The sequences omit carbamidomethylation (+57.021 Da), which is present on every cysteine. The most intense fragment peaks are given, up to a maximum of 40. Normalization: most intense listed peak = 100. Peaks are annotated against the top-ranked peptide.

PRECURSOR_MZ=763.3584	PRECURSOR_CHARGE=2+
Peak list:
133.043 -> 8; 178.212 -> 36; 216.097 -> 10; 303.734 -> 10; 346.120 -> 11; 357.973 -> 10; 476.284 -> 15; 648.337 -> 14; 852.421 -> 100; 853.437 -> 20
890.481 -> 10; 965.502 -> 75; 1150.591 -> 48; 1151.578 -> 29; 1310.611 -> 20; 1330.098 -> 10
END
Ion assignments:
ion	m/z
y8	852.421
y9	965.502
y11	1150.591
y12	1310.611
y4	476.284
y6	648.337
internal CGQ	346.120
b2	216.097
imm(C(cam))	133.043
Proposed peptide: NTCGQLGFGDTVTR
Confidence: strong, 90%
Modifications: only the fixed ones; Elemental formula: C62H100N20O23S; Explained intensity: 71%; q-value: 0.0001; Measured neutral mass: 1524.702 Da; Residues whose order the peaks leave open: N1-T2, G4-Q5, G7-F8, G9-D10, T11-R14

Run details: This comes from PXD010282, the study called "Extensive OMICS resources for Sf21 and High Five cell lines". Species in the dataset: Spodoptera frugiperda and Trichoplusia ni. Conditions of this sample: strain: High Five; material: cells; extract: tryptic peptides, high pH reversed-phase prefractionated; method: MaxQuant Andromeda peak list, HCD FTMS. Protease used: trypsin. These are deconvoluted peaks, so an ion of higher charge, the precursor included, can appear at its 1+ m/z.